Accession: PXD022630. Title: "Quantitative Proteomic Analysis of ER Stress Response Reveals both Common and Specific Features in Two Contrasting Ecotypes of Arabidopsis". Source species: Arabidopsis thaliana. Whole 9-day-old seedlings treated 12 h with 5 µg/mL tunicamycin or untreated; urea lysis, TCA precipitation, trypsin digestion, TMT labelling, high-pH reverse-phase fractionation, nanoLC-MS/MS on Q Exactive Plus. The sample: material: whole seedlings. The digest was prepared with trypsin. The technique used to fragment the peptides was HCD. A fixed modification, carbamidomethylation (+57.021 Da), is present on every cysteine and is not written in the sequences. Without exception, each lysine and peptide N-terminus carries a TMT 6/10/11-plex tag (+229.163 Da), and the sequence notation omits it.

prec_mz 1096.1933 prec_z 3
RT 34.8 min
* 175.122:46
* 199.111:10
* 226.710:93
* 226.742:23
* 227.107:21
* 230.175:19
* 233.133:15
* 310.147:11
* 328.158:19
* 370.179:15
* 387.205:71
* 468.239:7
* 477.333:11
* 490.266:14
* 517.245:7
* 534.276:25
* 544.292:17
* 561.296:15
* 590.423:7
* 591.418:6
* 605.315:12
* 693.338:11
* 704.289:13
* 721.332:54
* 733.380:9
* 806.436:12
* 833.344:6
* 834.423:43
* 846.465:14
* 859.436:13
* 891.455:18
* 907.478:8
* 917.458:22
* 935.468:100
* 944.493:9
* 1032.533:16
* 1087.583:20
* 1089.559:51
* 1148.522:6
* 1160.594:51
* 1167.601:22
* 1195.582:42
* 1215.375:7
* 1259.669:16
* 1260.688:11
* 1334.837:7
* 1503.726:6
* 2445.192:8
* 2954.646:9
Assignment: MEACITPYPETSSSDEVAGGELQAFPDR
Confidence in the match: 99%
Molecular formula: C137[13C]4H217N34[15N]O51S2
Precursor error: +17.4 ppm
Explained intensity: 72%
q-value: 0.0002
Source protein: Probable methyltransferase PMT2 (At1g26850, B9DFI7)
Peak annotations:
* 175.122:46 [y1]
* 199.111:10 [TP internal]
* 226.710:93 [?]
* 226.742:23 [?]
* 227.107:21 [PE internal]
* 230.175:19 [cleaved tag]
* 233.133:15 [?]
* 310.147:11 [PET-H2O internal]
* 328.158:19 [PET internal]
* 370.179:15 [y3-NH3]
* 387.205:71 [y3]
* 468.239:7 [?]
* 477.333:11 [?]
* 490.266:14 [b2]
* 517.245:7 [y4-NH3]
* 534.276:25 [y4]
* 544.292:17 [?]
* 561.296:15 [b3]
* 590.423:7 [?]
* 591.418:6 [?]
* 605.315:12 [y5]
* 693.338:11 [a4]
* 704.289:13 [?]
* 721.332:54 [b4]
* 733.380:9 [y6]
* 806.436:12 [a5]
* 833.344:6 [?]
* 834.423:43 [b5]
* 846.465:14 [y7]
* 859.436:13 [?]
* 891.455:18 [?]
* 907.478:8 [a6]
* 917.458:22 [b6-H2O]
* 935.468:100 [b6]
* 944.493:9 [?]
* 1032.533:16 [b7]
* 1087.583:20 [?]
* 1089.559:51 [y10]
* 1148.522:6 [?]
* 1160.594:51 [y11]
* 1167.601:22 [a8]
* 1195.582:42 [b8]
* 1215.375:7 [?]
* 1259.669:16 [y12]
* 1260.688:11 [y12 iso1]
* 1334.837:7 [?]
* 1503.726:6 [y14]
* 2445.192:8 [?]
* 2954.646:9 [?]